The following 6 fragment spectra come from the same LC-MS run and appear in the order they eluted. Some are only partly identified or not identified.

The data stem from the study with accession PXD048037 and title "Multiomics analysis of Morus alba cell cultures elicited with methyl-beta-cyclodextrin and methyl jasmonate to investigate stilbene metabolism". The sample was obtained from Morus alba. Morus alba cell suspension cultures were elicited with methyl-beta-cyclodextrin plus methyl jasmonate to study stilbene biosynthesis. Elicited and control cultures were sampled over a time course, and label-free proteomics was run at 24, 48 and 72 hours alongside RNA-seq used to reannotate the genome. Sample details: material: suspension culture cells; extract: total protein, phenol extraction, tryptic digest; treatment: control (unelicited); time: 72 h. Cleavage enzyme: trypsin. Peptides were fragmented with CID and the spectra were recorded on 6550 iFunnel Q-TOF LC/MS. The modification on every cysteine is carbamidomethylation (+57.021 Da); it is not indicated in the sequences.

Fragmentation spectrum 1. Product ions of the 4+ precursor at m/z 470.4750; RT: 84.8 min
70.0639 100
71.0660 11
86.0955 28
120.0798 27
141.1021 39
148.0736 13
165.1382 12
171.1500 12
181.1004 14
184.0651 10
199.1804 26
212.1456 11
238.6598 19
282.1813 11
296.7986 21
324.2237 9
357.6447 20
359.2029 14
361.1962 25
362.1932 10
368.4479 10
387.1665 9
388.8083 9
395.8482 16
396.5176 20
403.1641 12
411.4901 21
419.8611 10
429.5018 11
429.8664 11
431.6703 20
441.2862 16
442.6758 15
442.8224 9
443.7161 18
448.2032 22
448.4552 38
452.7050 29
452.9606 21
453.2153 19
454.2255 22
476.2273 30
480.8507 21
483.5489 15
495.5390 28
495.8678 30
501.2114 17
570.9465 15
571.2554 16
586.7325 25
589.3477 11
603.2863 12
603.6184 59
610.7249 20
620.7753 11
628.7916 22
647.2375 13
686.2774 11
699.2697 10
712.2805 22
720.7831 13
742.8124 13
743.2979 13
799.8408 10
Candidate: no peptide assigned

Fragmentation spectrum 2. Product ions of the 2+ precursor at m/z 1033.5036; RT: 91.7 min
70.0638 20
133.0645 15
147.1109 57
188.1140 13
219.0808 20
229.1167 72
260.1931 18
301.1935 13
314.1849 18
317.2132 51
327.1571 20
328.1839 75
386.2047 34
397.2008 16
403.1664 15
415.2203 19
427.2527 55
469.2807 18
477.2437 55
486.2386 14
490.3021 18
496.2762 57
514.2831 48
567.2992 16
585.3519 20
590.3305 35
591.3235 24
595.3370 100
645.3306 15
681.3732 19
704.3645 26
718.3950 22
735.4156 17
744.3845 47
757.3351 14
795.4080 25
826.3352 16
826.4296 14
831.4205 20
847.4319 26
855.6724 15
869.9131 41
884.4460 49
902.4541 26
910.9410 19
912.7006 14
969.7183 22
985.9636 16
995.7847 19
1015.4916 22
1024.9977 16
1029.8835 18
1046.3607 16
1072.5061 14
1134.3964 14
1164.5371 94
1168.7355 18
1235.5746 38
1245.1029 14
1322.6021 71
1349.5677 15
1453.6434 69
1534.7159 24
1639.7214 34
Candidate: DLVVSVMSAMGEEQICGLK (75%)
Fragment annotation: y1+ (147.1109); b2+ (229.1167); y2+ (260.1931); y3+ (317.2132); b3+ (328.1839); b4+ (427.2527); y4+ (477.2437); b5-H2O+ (496.2762); b5+ (514.2831); y5+ (590.3305); b6-H2O+ (595.3370); y6+ (718.3950); b7+ (744.3845); b8+ (831.4205); y7+ (847.4319); y16++ (869.9131); b9-H2O+ (884.4460); b9+ (902.4541); y17-NH3++ (910.9410); b10-H2O+ (1015.4916); precursor-NH3++ (1024.9977); b11-H2O+ (1072.5061); y10+ (1164.5371); y11+ (1235.5746); y12+ (1322.6021); y13+ (1453.6434); y14-H2O+ (1534.7159); y15+ (1639.7214)

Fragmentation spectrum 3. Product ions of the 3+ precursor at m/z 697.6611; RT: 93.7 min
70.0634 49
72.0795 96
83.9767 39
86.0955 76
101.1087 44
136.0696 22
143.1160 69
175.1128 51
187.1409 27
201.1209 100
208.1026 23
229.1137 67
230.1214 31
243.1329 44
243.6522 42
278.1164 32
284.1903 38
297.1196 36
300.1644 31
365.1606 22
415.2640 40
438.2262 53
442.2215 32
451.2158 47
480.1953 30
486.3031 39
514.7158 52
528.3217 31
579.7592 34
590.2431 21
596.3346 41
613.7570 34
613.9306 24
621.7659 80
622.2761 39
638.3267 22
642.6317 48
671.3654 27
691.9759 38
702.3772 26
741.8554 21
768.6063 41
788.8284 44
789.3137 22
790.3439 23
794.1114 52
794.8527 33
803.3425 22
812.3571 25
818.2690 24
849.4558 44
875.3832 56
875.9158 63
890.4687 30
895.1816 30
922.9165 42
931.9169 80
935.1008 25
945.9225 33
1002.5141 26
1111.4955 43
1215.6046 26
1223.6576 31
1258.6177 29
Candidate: VEIESLFDGVDFSEPLTR and a calcium ion in place of two protons (+37.947 Da), position not fixed by the fragments (40%)
Fragment annotation: P immonium (70.0634); V immonium (72.0795); L/I immonium (86.0955); a2+ (201.1209); y4++ (243.6522); y4+ (486.3031); y10++ (579.7592); b6+ (671.3654); precursor-NH3+++ (691.9759); y6+ (702.3772); y7+ (849.4558); y15++ (875.3832); y16-H2O++ (922.9165); y16++ (931.9169)

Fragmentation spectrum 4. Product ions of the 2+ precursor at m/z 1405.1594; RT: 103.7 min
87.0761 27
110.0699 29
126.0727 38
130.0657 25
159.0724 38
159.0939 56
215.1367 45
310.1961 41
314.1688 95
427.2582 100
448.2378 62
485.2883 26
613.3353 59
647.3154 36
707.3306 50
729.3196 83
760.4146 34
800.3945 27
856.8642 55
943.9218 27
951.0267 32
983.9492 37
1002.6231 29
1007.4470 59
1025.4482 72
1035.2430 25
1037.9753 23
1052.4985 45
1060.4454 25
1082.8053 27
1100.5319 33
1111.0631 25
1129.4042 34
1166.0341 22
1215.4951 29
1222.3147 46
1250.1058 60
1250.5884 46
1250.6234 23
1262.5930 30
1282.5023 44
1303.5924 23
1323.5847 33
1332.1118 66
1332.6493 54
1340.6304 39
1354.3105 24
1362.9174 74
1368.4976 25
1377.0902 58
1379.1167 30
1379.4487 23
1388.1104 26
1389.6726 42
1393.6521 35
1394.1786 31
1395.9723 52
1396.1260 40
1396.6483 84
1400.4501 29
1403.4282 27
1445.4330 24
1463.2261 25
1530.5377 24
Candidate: no reliable match

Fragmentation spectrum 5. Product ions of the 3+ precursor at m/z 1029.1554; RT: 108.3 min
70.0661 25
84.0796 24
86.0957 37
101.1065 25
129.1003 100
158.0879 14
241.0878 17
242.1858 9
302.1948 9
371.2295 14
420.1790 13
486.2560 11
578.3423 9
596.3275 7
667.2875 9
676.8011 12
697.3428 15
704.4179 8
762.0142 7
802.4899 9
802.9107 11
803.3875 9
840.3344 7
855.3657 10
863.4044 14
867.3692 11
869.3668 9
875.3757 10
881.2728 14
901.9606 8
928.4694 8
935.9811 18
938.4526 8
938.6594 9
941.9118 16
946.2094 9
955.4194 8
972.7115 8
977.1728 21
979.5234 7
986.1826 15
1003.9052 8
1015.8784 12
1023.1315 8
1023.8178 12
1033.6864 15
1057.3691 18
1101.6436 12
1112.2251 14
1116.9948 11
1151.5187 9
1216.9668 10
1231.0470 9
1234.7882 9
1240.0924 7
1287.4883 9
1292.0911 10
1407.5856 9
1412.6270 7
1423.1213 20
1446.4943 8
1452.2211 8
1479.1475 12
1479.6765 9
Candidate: KIEDAIDAAIQWLDGNQLAESDEFEDK and a sodium ion in place of a proton (+21.982 Da), position not fixed by the fragments (30%)
Fragment annotation: K-NH3 immonium (84.0796); L/I immonium (86.0957); a1+ (101.1065); b2+ (242.1858); b3+ (371.2295); b4+ (486.2560); y5+ (667.2875); b14++ (802.9107); y7+ (869.3668); precursor-H2O+++ (1023.1315); y23-NH3++ (1292.0911); y12-NH3+ (1407.5856); b25++ (1412.6270); y26++ (1479.1475)

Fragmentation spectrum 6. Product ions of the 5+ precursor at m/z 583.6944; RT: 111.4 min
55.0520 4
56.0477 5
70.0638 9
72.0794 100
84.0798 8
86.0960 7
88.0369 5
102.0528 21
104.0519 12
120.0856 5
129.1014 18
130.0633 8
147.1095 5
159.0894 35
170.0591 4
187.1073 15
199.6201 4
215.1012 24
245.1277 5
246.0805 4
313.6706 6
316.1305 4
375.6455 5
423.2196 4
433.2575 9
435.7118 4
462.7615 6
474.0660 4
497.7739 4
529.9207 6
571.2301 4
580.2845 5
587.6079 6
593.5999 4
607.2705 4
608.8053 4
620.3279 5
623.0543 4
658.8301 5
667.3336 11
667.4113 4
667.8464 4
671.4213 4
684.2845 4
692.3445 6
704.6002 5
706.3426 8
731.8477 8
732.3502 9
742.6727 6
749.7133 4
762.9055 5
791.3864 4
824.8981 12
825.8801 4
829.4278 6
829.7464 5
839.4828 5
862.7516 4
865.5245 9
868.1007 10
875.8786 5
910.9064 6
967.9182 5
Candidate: VDVDELKPVAAEWEVEAMPTFLFLK, carrying a potassium ion in place of a proton (+37.956 Da) at an undetermined site (40%)
Fragment annotation: P immonium (70.0638); V immonium (72.0794); K-NH3 immonium (84.0798); L/I immonium (86.0960); E immonium (102.0528); M immonium (104.0519); y1-H2O+ (129.1014); y1+ (147.1095); W immonium (159.0894); a2+ (187.1073); b2+ (215.1012); y7++ (433.2575); precursor-NH3^5 (580.2845); y10-H2O++ (608.8053); y11-NH3++ (658.8301); y11++ (667.3336); y5+ (667.4113); y12++ (731.8477); y12++ isotope (732.3502); b14++ (791.3864); y13++ (824.8981); y21+++ (829.4278); y7+ (865.5245)